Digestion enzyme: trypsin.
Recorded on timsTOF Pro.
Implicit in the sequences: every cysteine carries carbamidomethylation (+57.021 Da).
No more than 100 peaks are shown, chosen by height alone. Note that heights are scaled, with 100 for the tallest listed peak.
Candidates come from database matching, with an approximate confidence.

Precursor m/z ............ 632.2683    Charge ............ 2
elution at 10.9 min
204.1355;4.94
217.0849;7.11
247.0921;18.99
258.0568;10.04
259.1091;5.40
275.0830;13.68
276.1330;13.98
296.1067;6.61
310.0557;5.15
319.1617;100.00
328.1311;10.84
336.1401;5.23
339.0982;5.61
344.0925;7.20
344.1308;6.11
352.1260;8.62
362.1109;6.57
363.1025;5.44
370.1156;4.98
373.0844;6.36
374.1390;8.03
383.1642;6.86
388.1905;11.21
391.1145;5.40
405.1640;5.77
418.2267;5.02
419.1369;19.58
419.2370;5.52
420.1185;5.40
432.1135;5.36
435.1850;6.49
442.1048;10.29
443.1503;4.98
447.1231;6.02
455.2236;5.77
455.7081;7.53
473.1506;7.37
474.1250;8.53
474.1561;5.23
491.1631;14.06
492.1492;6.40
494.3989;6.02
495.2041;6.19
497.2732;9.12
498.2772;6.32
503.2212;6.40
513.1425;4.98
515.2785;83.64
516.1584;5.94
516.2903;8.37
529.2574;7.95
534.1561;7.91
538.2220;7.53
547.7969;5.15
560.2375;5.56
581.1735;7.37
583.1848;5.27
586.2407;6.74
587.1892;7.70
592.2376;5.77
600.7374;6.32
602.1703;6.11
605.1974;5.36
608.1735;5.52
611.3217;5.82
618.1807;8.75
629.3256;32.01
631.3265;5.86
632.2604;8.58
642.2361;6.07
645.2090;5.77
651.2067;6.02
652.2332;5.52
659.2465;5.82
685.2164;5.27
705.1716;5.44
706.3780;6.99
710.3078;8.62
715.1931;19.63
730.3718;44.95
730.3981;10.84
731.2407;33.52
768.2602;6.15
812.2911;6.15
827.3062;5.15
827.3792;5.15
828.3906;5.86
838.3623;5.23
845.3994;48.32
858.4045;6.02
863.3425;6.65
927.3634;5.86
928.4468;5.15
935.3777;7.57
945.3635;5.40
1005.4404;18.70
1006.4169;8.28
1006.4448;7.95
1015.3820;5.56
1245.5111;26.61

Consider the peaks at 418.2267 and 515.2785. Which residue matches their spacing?
Gap of 97.0518 observed, consistent with residue mass 97.0528 for proline (P).

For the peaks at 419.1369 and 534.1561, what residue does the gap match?
The gap is 115.0192, which matches aspartate (D), residue mass 115.0269.

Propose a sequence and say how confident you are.
1) GSNCDTNPVN(+0.98)GK, 98%

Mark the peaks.
204.14 -> y2; 275.08 -> internal NC; 319.16 -> y3; 362.11 -> internal SNC; 418.23 -> y4; 419.14 -> b4; 503.22 -> y9++; 515.28 -> y5; 516.16 -> b5-H2O; 534.16 -> b5; 560.24 -> y10++; 618.18 -> b6-NH3; 629.33 -> y6; 730.37 -> y7; 731.24 -> b7-H2O; 827.38 -> y8-H2O; 845.40 -> y8; 927.36 -> b9-H2O; 945.36 -> b9; 1005.44 -> y9; 1006.44 -> y9 iso1

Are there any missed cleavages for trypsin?
No.

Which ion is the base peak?
The m/z 319.1617 peak is y3, meaning the last 3 residues (NGK), charge 1+.